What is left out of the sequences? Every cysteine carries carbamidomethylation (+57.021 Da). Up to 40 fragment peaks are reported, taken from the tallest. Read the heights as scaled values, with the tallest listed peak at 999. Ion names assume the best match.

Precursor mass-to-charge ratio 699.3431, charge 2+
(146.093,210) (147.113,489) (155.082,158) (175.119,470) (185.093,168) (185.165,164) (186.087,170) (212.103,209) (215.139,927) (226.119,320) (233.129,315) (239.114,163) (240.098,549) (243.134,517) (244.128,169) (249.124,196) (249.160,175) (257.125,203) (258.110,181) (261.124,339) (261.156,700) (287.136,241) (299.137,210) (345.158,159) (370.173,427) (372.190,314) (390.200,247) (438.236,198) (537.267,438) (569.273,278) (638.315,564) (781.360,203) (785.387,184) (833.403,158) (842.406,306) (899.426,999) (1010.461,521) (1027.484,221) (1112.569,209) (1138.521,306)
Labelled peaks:
y1+	147.113
y2+	261.156
y3+	390.200
y4+	537.267
y5+	638.315
y6+	785.387
y7+	842.406
y8+	899.426
y9+	1027.484
b2+	243.134
y2-NH3+	244.128
y3-H2O+	372.190
y9-NH3+	1010.461
y10-NH3+	1138.521
y10-H2O++	569.273
a2+	215.139
int QG	186.087
int EQ-H2O	240.098
int FT	249.124
int QQ	257.125
int EQ	258.110
Interpretation: IEQQGGFTFENK (90%)
Chemical formula: C62H92N16O21
Calculated monoisotopic mass: 1396.6623 Da
Error: +6.7 ppm
Explained intensity: 65%
Bonds covered: 10 of 11
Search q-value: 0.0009
Protein's organism: Homo sapiens
Precursor neutral mass: 1396.672 Da
Stretches of unproven order: I1-E2

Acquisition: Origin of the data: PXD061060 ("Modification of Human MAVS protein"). The sample comes from Homo sapiens. The study maps succination sites on the human MAVS protein. MAVS was expressed in HEK293 cells, immunoprecipitated, gel-purified and digested with trypsin for LC-MS/MS identification of modified residues. The sample: strain: HEK293; material: immunoprecipitated MAVS protein gel band; genotype: MAVS overexpression (plasmid transfection); time: 24 h after transfection; extract: MAVS immunoprecipitation, in-gel trypsin digest. Digestion was done with trypsin. Fragment spectra were generated by HCD and measured on Orbitrap Exploris 480.